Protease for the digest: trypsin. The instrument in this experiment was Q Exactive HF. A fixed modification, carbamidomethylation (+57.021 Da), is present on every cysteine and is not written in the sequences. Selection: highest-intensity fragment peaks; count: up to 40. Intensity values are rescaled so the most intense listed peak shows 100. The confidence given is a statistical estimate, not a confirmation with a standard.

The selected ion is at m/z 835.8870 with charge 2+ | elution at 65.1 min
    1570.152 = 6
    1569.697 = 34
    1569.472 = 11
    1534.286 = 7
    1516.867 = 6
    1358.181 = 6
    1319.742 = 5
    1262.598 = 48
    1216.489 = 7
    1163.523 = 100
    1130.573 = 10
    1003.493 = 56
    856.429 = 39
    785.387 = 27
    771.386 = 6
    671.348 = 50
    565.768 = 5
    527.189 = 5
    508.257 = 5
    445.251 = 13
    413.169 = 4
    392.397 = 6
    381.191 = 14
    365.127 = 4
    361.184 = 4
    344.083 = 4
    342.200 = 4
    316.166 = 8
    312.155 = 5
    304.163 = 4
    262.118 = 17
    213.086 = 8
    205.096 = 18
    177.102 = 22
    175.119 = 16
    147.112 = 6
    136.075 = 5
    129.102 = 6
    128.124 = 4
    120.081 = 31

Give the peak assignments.
immonium F 120.081, y1 175.119, a2 177.102, b2 205.096, b3 262.118, GFV internal 304.163, y4 445.251, b5 508.257, y6 671.348, y7 785.387, y8 856.429, y9 1003.493, y10 1163.523, y11 1262.598

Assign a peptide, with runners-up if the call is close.
GFGFVCFANPEQAAR
Estimated confidence: very high, 99%

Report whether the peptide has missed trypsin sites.
No, none.

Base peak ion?
The m/z 1163.523 peak is y10, meaning the last 10 residues (CFANPEQAAR), charge 1+.